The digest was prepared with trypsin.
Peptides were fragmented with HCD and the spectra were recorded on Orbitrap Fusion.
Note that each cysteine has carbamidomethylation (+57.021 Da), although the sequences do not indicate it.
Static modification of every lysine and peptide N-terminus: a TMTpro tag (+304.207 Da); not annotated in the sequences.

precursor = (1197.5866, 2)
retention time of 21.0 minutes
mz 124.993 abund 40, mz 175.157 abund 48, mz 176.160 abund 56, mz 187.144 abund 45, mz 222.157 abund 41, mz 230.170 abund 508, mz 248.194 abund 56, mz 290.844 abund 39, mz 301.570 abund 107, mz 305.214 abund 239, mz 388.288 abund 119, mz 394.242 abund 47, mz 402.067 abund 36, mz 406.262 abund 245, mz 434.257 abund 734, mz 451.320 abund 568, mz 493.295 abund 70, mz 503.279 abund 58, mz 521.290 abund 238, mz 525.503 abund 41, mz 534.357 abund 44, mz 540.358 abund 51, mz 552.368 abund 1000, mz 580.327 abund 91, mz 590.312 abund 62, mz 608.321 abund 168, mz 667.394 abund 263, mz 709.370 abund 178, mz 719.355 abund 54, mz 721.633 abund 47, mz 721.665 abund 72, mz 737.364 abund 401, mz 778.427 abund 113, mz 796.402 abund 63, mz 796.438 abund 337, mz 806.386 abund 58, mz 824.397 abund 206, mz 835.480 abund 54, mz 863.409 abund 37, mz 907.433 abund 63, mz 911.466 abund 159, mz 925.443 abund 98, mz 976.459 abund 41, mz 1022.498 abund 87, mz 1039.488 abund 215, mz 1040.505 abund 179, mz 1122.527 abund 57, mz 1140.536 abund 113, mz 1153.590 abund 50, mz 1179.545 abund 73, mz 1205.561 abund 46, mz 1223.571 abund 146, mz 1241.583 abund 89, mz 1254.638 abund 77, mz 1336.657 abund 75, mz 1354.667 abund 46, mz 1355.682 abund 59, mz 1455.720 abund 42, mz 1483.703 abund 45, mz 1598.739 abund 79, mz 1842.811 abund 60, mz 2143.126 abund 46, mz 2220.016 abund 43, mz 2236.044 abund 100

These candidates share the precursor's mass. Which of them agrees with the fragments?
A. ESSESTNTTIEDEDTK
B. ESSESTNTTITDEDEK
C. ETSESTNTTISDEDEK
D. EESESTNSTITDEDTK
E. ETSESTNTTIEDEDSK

Best fit: A
The matched b and y ions number 22 for A, 16 for B, 3 for C, 9 for D and 3 for E.

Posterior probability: 0.99
Annotation: 305.214 -> tag ion | 406.262 -> a1 | 434.257 -> b1 | 451.320 -> y1 | 493.295 -> a2 | 503.279 -> b2-18 | 521.290 -> b2 | 534.357 -> y2-18 | 552.368 -> y2 | 580.327 -> a3 | 590.312 -> b3-18 | 608.321 -> b3 | 667.394 -> y3 | 709.370 -> a4 | 719.355 -> b4-18 | 737.364 -> b4 | 778.427 -> y4-18 | 796.402 -> a5 | 796.438 -> y4 | 806.386 -> b5-18 | 824.397 -> b5 | 907.433 -> b6-18 | 911.466 -> y5 | 925.443 -> b6 | 1022.498 -> y6-18 | 1039.488 -> b7 | 1040.505 -> y6 | 1122.527 -> b8-18 | 1140.536 -> b8 | 1153.590 -> y7 | 1223.571 -> b9-18 | 1241.583 -> b9 | 1254.638 -> y8 | 1336.657 -> b10-18 | 1354.667 -> b10 | 1355.682 -> y9 | 1455.720 -> a11 | 1483.703 -> b11 | 1598.739 -> b12 | 1842.811 -> b14